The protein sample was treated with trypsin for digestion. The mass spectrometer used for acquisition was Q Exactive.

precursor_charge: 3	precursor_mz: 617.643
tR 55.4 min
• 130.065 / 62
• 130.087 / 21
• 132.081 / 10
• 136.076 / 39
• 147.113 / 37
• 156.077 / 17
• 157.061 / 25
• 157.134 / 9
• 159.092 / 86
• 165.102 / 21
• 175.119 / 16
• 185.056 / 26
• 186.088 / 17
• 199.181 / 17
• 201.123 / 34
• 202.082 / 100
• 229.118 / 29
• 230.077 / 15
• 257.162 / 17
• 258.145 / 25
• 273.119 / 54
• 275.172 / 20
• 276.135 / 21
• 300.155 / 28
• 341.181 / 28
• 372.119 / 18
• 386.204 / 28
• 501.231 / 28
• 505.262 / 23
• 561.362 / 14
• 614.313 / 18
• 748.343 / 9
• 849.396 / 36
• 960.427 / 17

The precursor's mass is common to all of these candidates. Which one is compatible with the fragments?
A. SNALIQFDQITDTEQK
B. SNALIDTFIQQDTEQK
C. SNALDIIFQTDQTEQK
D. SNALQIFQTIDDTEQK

Answer: C

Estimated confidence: high
Fragment assignments:
147.113  y1
275.172  y2
505.262  y4
748.343  y6
849.396  y7
202.082  b2
273.119  b3
386.204  b4
501.231  b5
614.313  b6
130.087  y1-NH3
257.162  y2-H2O
258.145  y2-NH3
960.427  y8-NH3
185.056  b2-NH3
186.088  int NA
201.123  int LD-CO
229.118  int LD
276.135  int FQ
300.155  int ALD